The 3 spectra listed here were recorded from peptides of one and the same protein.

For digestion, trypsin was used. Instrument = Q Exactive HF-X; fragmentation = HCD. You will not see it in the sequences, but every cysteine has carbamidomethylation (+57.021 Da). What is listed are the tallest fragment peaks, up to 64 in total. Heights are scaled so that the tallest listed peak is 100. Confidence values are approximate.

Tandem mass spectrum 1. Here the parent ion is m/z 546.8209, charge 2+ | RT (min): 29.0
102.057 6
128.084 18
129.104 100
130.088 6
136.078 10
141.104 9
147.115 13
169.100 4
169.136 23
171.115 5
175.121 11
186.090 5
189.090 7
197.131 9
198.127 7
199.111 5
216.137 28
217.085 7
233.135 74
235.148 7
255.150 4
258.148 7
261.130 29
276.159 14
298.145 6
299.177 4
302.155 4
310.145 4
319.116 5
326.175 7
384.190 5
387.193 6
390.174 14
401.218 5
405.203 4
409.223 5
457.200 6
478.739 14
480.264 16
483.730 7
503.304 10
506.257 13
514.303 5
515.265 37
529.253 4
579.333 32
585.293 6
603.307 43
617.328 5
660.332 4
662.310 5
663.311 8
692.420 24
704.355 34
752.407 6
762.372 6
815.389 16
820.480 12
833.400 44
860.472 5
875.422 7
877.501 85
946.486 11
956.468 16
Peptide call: SKGQIVAAYR
ID confidence: 0.99
Explained peaks: 136.08 -> immonium Y, 175.12 -> y1, 198.13 -> b2-18, 199.11 -> b2-17, 216.14 -> b2, 255.15 -> b3-18, 299.18 -> internal GQI, 384.19 -> b4-17, 401.22 -> b4, 409.22 -> y3, 480.26 -> y4, 503.30 -> y9^2+, 514.30 -> b5, 579.33 -> y5, 692.42 -> y6, 820.48 -> y7, 860.47 -> y8-17, 877.50 -> y8
Likely co-fragmented peptide: M(+15.99)LETPTEEK/2 at m/z 547.27, with 147.12 -> y1, 261.13 -> b2, 276.16 -> y2, 390.17 -> b3, 405.20 -> y3, 506.26 -> y4, 603.31 -> y5, 704.36 -> y6, 833.40 -> y7, 946.49 -> y8

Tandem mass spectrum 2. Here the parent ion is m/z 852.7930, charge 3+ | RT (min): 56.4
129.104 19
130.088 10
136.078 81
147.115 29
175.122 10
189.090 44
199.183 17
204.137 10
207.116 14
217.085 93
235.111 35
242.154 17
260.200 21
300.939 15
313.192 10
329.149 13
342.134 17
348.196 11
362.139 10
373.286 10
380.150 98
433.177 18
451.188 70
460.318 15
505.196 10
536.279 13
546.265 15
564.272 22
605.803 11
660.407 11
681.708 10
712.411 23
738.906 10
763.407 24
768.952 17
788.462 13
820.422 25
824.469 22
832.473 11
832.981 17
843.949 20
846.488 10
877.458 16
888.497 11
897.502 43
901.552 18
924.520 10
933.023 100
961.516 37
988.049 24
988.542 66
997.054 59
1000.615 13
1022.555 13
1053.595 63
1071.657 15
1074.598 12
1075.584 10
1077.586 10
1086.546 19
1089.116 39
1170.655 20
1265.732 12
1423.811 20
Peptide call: SEYALQAEQLGTGHAVLQAESLLK
ID confidence: 0.99
Explained peaks: 129.10 -> y1-18, 130.09 -> y1-17, 136.08 -> immonium Y, 147.12 -> y1, 189.09 -> a2, 207.12 -> internal YA-28, 217.09 -> b2, 235.11 -> internal YA, 242.15 -> internal LQ, 260.20 -> y2, 313.19 -> internal ALQ, 329.15 -> internal QAE, 348.20 -> internal YAL, 362.14 -> b3-18, 373.29 -> y3, 380.15 -> b3, 433.18 -> b4-18, 451.19 -> b4, 460.32 -> y4, 536.28 -> a5, 546.27 -> b5-18, 564.27 -> b5, 660.41 -> y6, 712.41 -> y14^2+, 768.95 -> y15^2+, 788.46 -> y7, 824.47 -> y16-17^2+, 832.98 -> y16^2+, 888.50 -> y17-18^2+, 897.50 -> y17^2+, 901.55 -> y8, 933.02 -> y18^2+, 988.05 -> y19-18^2+, 988.54 -> y19-17^2+, 997.05 -> y19^2+, 1000.62 -> y9, 1053.60 -> y20^2+, 1071.66 -> y10, 1089.12 -> y21^2+, 1170.66 -> y22^2+, 1265.73 -> y12, 1423.81 -> y14

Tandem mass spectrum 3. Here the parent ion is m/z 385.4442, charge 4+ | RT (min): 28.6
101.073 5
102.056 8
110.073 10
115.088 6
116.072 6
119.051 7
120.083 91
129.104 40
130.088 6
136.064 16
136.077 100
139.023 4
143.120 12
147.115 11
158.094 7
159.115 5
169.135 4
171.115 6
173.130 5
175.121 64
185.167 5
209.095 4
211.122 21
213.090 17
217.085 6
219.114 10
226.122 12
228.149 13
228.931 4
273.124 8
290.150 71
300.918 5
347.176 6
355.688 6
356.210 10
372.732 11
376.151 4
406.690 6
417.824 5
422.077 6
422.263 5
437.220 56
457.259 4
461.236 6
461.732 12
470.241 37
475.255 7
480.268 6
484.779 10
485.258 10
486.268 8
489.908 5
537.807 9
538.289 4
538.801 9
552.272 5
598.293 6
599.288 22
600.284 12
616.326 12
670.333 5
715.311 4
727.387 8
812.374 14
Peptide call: ARQENKPDYFDR
ID confidence: 0.99
Explained peaks: 101.07 -> immonium Q, 102.06 -> immonium E, 120.08 -> immonium F, 136.08 -> immonium Y, 158.09 -> y1-17, 175.12 -> y1, 211.12 -> b2-17, 213.09 -> internal PD, 219.11 -> y3^2+, 228.15 -> b2, 273.12 -> y2-17, 290.15 -> y2, 355.69 -> b6-17^2+, 356.21 -> b3, 406.69 -> y6^2+, 437.22 -> y3, 457.26 -> a4, 461.24 -> b8-18^2+, 461.73 -> y7-18^2+, 470.24 -> b8^2+, 485.26 -> b4, 489.91 -> y11^3+, 599.29 -> b5, 600.28 -> y4, 715.31 -> y5, 727.39 -> b6, 812.37 -> y6

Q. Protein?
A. Bifunctional protein GlmU (glmU, A0AAW9JRB1, Carnobacterium maltaromaticum).

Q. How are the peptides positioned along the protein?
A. SEYALQAEQLGTGHAVLQAESLLK (68-91), SKGQIVAAYR (208-217), ARQENKPDYFDR (441-452).

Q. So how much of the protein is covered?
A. Out of 455 residues, 46; that is 10%.